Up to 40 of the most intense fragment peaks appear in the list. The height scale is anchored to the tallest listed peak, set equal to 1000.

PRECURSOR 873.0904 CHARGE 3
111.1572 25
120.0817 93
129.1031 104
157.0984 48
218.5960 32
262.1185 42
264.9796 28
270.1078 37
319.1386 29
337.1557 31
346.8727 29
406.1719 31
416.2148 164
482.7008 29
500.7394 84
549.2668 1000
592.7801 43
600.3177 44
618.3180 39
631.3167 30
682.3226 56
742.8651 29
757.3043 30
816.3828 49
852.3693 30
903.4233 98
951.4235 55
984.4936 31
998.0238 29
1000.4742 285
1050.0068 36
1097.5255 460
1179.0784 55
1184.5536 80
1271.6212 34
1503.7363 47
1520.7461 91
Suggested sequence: FNGSLVKPGSASNSSSPPSGQTNPGDK 0.90
Mods: none
Chemical formula: C109H173N33O42
Monoisotopic mass: 2616.2416 Da
Precursor mass error: +3.0 ppm
Intensity explained: 82%
Precursor neutral mass: 2616.249 Da
Residues the ladder does not order: F1-N2, K7-S15, G20-Q21, T22-N23, P24-K27
Peak labels:
  120.08 F immonium
  129.10 y1-18
  262.12 b2
  270.11 internal PGD
  319.14 b3
  406.17 b4
  416.21 y4
  500.74 y10^2
  549.27 y11^2
  592.78 y12^2
  600.32 b6-18
  618.32 b6
  631.32 y6
  816.38 y8
  903.42 y9
  1000.47 y10
  1050.01 y22^2
  1097.53 y11
  1184.55 y12
  1520.75 b16

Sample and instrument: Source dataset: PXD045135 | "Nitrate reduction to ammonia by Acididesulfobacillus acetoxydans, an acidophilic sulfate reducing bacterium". Sample from Acididesulfobacillus acetoxydans. Conditions of this sample: strain: DSM 29876; material: cells; medium: anoxic basal medium with glycerol and yeast extract; time: mid-exponential phase; treatment: sulfate as electron acceptor (20 mM sulfate). Enzyme used for proteolysis: trypsin. Mass spectrometer Orbitrap Exploris 480, fragmentation HCD.